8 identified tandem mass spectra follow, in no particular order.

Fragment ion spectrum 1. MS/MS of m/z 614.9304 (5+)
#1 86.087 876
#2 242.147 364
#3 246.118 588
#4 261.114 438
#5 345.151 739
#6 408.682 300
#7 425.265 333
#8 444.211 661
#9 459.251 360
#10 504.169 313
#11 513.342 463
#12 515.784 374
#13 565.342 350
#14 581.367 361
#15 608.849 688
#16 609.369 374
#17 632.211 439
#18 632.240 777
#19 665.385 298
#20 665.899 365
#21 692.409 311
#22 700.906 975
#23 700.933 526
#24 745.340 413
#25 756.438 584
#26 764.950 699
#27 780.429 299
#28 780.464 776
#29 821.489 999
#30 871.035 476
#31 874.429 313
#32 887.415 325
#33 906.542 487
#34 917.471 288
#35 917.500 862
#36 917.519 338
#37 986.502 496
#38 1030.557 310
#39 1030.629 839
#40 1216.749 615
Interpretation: MNEEQIAAVC[Carbamidomethyl]LAVLQALSVLHAQGVIHR [90%]
Chemical formula: C133H224N40O39S2 | Mass error: -1.9 ppm | Intensity explained: 39% | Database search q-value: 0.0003 | Neutral mass: 3069.616 Da
Fragment ions: [(425.265, "y3"), (459.251, "y8^2+"), (504.169, "b4"), (565.342, "y10^2+"), (608.849, "y11^2+"), (632.240, "b5"), (665.385, "y12^2+"), (692.409, "y13-17^2+"), (700.906, "y13^2+"), (756.438, "y14-17^2+"), (764.950, "y14^2+"), (821.489, "y15^2+"), (906.542, "y17^2+"), (917.500, "y8")]

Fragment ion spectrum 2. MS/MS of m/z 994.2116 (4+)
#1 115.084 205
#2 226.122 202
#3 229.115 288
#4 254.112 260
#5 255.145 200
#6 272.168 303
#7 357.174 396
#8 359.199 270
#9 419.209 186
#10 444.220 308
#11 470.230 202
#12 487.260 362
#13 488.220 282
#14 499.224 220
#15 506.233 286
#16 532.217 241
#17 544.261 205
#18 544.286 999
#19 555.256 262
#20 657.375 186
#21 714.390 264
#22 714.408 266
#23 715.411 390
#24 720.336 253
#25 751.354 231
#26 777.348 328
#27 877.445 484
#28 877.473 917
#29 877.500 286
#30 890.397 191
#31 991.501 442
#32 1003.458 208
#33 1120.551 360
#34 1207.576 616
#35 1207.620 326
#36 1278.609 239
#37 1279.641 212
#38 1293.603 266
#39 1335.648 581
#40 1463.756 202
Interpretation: DLQSEFGITGDPQPSSFSPSSWC[Carbamidomethyl]QGASQDYGLGGASPR [90%]
Chemical formula: C170H249N47O62S | Mass error: +17.0 ppm | Intensity explained: 47% | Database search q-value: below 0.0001 | Neutral mass: 3972.817 Da
Fragment ions: [(229.115, "b2"), (255.145, "y2-17"), (272.168, "y2"), (357.174, "b3"), (359.199, "y3"), (470.230, "y5-17"), (487.260, "y5"), (544.286, "y6"), (657.375, "y7"), (714.390, "y8"), (777.348, "b7"), (877.445, "y9"), (1120.551, "y11"), (1207.576, "y12"), (1278.609, "y13"), (1335.648, "y14")]

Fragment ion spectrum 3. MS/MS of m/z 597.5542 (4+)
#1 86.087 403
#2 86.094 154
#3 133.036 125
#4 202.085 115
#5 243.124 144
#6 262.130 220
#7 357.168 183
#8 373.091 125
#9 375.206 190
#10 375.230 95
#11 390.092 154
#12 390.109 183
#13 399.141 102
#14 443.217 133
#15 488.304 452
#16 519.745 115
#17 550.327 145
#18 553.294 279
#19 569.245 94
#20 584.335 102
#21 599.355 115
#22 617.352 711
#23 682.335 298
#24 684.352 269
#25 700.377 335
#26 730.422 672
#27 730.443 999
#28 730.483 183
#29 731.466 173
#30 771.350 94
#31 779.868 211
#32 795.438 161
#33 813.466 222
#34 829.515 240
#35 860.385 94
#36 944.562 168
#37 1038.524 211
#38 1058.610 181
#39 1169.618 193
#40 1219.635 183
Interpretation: EKIEAELQDIC[Carbamidomethyl]NDVLELLDK [90%]
Chemical formula: C102H171N25O38S | Mass error: -2.5 ppm | Intensity explained: 34% | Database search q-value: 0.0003 | Neutral mass: 2386.188 Da
Fragment ions: [(375.230, "y3"), (443.217, "internal IEAE"), (599.355, "y5-18"), (617.352, "y5"), (730.443, "y6"), (771.350, "b13-17^2+"), (779.868, "b13^2+"), (795.438, "b7-18"), (829.515, "y7"), (1038.524, "b9-18"), (1169.618, "b10")]

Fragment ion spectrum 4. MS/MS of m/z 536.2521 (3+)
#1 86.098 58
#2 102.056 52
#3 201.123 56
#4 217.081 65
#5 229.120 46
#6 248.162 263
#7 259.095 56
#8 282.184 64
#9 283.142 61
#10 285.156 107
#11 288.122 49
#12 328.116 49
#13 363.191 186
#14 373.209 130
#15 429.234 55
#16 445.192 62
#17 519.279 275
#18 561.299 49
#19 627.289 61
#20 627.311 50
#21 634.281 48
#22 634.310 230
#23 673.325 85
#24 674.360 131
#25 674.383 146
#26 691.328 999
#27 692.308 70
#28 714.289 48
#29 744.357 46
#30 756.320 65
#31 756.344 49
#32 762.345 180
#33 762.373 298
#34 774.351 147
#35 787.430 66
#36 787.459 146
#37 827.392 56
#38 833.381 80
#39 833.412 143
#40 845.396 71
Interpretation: LSVEESEAAGDGVDTK [99%]
Chemical formula: C65H107N17O30 | Mass error: -1.6 ppm | Intensity explained: 68% | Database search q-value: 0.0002 | Neutral mass: 1605.734 Da
Fragment ions: [(86.098, "imm. L/I"), (102.056, "imm. E"), (201.123, "b2"), (229.120, "internal VE"), (248.162, "y2"), (259.095, "internal EE"), (282.184, "b3-18"), (288.122, "internal SEA"), (363.191, "y3"), (429.234, "b4"), (519.279, "y5"), (627.289, "b6-18"), (634.310, "y6"), (673.325, "y7-18"), (691.328, "y7"), (744.357, "y8-18"), (756.344, "b7-18"), (762.373, "y8"), (774.351, "b7"), (827.392, "b8-18"), (833.412, "y9"), (845.396, "b8")]

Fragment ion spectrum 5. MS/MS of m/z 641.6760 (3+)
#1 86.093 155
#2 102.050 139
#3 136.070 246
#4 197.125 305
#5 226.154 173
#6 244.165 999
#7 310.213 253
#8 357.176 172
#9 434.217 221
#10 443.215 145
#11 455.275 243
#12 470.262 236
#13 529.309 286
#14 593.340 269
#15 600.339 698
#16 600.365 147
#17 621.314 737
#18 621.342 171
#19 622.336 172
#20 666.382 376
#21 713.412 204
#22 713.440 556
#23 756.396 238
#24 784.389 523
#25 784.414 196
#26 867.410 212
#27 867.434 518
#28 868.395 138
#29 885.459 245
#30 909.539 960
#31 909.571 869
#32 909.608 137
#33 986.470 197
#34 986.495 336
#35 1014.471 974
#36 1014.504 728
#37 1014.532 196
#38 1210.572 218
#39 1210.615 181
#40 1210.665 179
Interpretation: RFGPYYTEPVIAGLDPK [90%]
Chemical formula: C91H135N21O25 | Mass error: +6.4 ppm | Intensity explained: 51% | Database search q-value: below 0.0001 | Neutral mass: 1922.006 Da
Fragment ions: [(226.154, "y2-18"), (244.165, "y2"), (310.213, "internal PVI"), (357.176, "internal AGLD"), (434.217, "b7-18^2+"), (443.215, "b7^2+"), (455.275, "y9^2+"), (600.339, "y6"), (621.314, "b5"), (713.412, "y7"), (784.389, "b6"), (867.410, "b7-18"), (868.395, "b7-17"), (909.539, "y9"), (986.470, "a8"), (1014.471, "b8"), (1210.572, "b10")]

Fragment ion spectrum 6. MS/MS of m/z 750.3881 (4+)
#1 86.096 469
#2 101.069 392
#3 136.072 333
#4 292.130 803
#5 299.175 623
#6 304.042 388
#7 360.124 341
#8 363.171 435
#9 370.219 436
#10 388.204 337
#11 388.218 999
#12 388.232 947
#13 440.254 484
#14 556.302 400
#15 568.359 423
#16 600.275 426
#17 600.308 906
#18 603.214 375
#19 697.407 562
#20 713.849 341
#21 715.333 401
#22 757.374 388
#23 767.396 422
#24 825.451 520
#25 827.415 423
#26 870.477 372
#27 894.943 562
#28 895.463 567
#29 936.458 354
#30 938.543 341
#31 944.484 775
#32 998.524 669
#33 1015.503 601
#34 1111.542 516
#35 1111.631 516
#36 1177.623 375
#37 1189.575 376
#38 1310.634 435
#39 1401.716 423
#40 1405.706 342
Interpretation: [Acetyl]-MEGAKPTLQLVYQAVQALYHDPDPSGK [90%]
Chemical formula: C134H208N34O42S | Mass error: +10.9 ppm | Intensity explained: 44% | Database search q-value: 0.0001 | Neutral mass: 2997.523 Da
Fragment ions: [(86.096, "imm. L/I"), (299.175, "internal QAV"), (360.124, "b3"), (363.171, "internal YQA"), (370.219, "y4-18"), (388.218, "y4"), (440.254, "internal PTLQ"), (556.302, "b10^2+"), (600.308, "y6"), (713.849, "y13^2+"), (715.333, "y7"), (757.374, "b7"), (894.943, "y16^2+"), (944.484, "y17^2+"), (998.524, "b9"), (1310.634, "y12-17")]

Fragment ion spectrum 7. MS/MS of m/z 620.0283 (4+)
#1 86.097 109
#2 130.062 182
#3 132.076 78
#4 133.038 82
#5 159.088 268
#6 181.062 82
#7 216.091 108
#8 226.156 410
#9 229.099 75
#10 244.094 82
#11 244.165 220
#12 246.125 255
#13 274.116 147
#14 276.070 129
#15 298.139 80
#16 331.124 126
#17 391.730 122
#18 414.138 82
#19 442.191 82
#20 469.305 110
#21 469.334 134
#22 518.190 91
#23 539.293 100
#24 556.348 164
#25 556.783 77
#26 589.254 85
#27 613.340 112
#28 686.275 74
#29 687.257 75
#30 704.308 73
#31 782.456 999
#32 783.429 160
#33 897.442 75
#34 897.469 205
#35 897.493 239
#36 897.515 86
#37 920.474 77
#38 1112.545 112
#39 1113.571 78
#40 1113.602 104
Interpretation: WSWEDWSDC[Carbamidomethyl]LSQDPESPKPK [90%]
Chemical formula: C110H153N27O37S | Mass error: +8.0 ppm | Intensity explained: 38% | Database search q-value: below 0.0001 | Neutral mass: 2476.084 Da
Fragment ions: [(86.097, "imm. L/I"), (226.156, "y2-18"), (244.165, "y2"), (246.125, "a2"), (274.116, "b2"), (331.124, "internal SQD"), (391.730, "y7^2+"), (442.191, "b3-18"), (469.305, "y4"), (518.190, "internal SWED"), (556.348, "y5"), (556.783, "y10^2+"), (897.469, "y8"), (1112.545, "y10")]

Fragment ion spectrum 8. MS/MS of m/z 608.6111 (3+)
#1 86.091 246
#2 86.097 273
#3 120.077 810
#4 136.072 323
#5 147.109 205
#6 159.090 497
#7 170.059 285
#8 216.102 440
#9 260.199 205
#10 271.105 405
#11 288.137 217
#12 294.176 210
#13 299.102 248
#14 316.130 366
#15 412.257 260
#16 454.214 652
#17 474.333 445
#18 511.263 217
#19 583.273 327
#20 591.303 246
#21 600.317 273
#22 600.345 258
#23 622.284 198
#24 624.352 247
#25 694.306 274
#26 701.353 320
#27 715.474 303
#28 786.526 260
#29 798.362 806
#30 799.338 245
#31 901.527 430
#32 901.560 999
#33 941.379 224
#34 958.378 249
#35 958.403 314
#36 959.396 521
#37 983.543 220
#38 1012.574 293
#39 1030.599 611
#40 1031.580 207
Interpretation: LGIQGSYFC[Carbamidomethyl]SQEC[Carbamidomethyl]FK [90%]
Chemical formula: C80H118N20O25S2 | Mass error: +5.3 ppm | Intensity explained: 14% | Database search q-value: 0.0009 | Neutral mass: 1822.811 Da
Fragment ions: [(86.097, "imm. L/I"), (294.176, "y2"), (412.257, "b4"), (454.214, "y3"), (701.353, "b7-18"), (958.378, "y7")]

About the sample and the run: Organism(s): Homo sapiens. iPSC protein digest analysed without prefractionation on a two-meter monolithic silica C18 capillary column coupled to a TripleTOF 5600; data searched with ProteinPilot, X!Tandem and Comet against UniProt/Swiss-Prot human. Proteolysis was carried out with trypsin. Recorded on TripleTOF 5600.